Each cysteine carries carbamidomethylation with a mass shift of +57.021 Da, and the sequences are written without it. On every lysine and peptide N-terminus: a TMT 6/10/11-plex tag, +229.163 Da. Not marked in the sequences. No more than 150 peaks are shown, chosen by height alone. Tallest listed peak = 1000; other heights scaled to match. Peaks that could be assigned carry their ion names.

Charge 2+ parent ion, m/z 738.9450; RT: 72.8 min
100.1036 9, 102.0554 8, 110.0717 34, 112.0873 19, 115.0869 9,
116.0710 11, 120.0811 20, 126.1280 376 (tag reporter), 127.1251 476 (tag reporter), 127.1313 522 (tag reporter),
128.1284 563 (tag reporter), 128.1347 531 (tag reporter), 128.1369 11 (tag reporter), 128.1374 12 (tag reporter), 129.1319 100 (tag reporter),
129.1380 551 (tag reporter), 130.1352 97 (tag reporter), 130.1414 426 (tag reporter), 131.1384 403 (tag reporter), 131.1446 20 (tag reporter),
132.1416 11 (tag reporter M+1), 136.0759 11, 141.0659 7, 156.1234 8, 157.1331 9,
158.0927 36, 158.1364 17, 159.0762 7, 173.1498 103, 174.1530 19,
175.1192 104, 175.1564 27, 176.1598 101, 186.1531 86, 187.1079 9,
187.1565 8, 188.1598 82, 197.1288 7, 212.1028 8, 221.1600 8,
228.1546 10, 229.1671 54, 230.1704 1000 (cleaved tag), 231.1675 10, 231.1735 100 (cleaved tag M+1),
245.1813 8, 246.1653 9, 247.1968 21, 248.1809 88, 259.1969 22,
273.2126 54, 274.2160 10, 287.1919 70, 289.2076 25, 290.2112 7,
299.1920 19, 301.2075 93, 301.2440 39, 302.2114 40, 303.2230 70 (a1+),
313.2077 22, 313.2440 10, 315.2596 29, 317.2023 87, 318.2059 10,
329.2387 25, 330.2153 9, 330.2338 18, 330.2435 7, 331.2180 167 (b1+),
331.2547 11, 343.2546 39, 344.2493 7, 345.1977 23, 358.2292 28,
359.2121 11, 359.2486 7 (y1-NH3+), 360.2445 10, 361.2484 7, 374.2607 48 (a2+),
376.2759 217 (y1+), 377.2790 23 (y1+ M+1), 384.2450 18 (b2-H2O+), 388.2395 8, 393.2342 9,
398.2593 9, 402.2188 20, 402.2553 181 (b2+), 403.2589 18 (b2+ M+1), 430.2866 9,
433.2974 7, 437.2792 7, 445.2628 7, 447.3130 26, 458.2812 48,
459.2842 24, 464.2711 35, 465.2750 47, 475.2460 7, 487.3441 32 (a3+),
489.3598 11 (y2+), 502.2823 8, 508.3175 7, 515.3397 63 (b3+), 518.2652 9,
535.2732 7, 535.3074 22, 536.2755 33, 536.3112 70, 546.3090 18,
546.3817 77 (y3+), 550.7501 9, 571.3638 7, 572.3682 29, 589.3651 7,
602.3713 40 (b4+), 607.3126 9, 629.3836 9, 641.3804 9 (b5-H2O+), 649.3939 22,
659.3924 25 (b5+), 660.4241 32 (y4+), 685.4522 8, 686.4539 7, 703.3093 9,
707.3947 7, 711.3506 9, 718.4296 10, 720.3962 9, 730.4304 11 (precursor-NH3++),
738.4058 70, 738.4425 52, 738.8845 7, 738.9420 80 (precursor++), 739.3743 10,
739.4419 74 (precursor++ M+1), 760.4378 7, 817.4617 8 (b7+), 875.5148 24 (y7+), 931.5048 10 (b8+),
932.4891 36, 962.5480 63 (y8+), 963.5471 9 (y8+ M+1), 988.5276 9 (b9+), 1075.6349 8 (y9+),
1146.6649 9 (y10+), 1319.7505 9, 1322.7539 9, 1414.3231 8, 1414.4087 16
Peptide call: TAISGSANGLK (near certain, 99%)
Mods: only the fixed ones
Chemical formula: C58[13C]8H115N15[15N]2O20
From protein: Uncharacterized protein (EHUX00137_LOCUS36225, A0A7S3WWB0)
Position in protein: 92-102
Organism: Emiliania huxleyi
Measured neutral mass: 1475.875 Da
Residues the ladder does not order: S6-A7
Likely co-fragmented peptide: TGGTLTGDVAK, 2+, precursor 739.44. Ions: b2+ 388.2395, b3+ 445.2628, y2+ 447.3130, b4+ 546.3090, y5+ 718.4296, b6+ 760.4378, b8+ 932.4891

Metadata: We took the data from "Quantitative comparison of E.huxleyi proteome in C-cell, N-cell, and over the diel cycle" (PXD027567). The analysed material came from Emiliania huxleyi. Peptides were produced with trypsin as the protease. Mass spectrometer Q Exactive HF, fragmentation HCD.